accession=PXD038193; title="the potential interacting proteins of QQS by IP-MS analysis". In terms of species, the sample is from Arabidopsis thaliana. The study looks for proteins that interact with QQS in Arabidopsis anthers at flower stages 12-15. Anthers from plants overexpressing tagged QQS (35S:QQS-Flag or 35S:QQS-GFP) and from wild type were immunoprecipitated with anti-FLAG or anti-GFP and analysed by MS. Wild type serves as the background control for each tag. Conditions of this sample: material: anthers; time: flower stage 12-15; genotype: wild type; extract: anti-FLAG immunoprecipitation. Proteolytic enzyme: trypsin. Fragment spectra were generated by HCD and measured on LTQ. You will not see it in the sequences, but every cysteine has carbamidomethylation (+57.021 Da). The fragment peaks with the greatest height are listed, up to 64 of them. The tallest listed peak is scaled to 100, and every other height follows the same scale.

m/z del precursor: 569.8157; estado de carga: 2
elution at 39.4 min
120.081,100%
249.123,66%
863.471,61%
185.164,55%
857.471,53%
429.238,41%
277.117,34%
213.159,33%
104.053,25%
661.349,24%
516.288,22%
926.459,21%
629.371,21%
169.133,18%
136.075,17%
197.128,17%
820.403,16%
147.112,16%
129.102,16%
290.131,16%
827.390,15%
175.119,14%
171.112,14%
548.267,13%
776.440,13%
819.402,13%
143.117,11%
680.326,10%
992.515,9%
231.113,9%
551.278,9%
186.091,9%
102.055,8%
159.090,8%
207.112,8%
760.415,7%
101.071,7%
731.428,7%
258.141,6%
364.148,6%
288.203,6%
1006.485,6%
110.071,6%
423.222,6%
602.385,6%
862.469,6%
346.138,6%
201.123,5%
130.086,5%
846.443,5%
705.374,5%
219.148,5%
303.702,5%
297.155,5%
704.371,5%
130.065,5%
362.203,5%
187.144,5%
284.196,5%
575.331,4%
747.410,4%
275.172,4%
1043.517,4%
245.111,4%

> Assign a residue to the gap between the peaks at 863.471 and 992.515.
Between the peaks lies a gap of 129.044, matching glutamate (E), for which the residue mass is 129.043.

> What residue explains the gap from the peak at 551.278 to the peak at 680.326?
The spacing of 129.048 matches glutamate (E), whose residue mass is 129.043.

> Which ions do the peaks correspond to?
imm(E) (102.055); imm(F) (120.081); y1-H2O (129.102); y1-NH3 (130.086); y1 (147.112); a2 (185.164); b2 (213.159); y2-H2O (258.141); y3 (423.222); y5 (551.278); y6 (680.326); y7 (827.390); b8 (863.471); y8 (926.459); b9 (992.515)

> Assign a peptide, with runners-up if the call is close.
IVVFEGAFEK, 90%

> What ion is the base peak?
Ion: imm(F). m/z: 120.081. Corresponds to the immonium ion of phenylalanine.

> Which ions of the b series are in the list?
b2, b8 and b9.

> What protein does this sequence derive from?
Golgin candidate 6 (GC6, B0F9L4), residues 205 to 214; the same sequence is also encoded elsewhere (other genes: 2).